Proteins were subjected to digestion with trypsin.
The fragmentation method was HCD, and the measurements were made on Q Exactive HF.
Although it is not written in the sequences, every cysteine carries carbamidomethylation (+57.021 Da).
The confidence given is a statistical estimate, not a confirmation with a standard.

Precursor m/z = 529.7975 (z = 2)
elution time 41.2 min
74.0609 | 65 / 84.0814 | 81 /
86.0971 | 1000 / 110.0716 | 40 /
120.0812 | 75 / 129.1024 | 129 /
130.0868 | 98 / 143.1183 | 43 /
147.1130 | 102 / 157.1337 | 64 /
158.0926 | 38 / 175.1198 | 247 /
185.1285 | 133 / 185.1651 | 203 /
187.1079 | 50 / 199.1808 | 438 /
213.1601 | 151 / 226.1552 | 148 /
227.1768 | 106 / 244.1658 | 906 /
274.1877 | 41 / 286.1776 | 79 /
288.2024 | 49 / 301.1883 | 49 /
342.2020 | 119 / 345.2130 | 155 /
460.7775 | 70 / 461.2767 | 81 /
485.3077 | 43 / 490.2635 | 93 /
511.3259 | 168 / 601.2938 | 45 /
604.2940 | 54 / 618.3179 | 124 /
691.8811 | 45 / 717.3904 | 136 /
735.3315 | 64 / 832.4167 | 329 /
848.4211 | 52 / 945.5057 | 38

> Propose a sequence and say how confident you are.
LLDVQSLDR 0.99

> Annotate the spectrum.
175.1198 y1 | 490.2635 y4 | 618.3179 y5 | 717.3904 y6 | 832.4167 y7 | 945.5057 y8 | 227.1768 b2 | 342.2020 b3 | 158.0926 y1-NH3 | 601.2938 y5-NH3 | 199.1808 a2 | 86.0971 imm L/I

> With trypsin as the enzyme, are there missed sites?
Zero missed sites.